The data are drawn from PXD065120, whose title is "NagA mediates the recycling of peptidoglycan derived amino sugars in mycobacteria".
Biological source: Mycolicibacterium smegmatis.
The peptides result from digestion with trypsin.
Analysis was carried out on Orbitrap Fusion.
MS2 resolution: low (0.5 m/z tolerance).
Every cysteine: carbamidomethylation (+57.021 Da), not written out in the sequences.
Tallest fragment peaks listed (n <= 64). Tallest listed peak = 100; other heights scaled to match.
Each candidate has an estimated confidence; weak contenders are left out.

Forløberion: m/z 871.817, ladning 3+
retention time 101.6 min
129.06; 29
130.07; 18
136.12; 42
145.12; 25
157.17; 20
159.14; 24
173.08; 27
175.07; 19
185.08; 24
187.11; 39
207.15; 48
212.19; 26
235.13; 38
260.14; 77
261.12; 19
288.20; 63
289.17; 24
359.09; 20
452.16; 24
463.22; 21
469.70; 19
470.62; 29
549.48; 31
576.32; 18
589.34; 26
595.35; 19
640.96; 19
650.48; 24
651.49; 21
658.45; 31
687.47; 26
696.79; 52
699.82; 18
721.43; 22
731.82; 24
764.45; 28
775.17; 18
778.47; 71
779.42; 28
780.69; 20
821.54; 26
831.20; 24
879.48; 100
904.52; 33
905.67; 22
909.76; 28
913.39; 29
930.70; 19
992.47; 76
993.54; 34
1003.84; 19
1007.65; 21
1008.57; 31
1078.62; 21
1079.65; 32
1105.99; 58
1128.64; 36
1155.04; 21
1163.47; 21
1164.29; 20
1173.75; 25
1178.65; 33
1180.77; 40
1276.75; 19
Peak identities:
- y1 +R, 175.07
- y5, 549.48
- y6 +T, 650.48
- y7 +A, 721.43
- y8 +G, 778.47
- y9 +T, 879.48
- y10 +L, 992.47
- y11 +L, 1105.99
- y17 2+, 831.20
- b2 +TA, 173.08
- b12, 1180.77
- y1-H2O, 157.17
- b8-NH3, 821.54
- b18-H2O 2+, 909.76
- a2, 145.12
- y8 isotope, 779.42
- y10 isotope, 993.54
Shortlist: {"TATTLPRPDGAVQTVLLTGATGFLGR": 0.90}
Chemical formula: C115H193N33O36 | Calculated mass: 2612.4286 Da | Bonds covered: 11 of 25 | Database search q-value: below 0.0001 | Protein: Linear gramicidin synthetase subunit D (mps2, Q3L891) | Location: 2139-2164 | Protein's organism: Mycolicibacterium smegmatis | Neutral mass: 2612.429 Da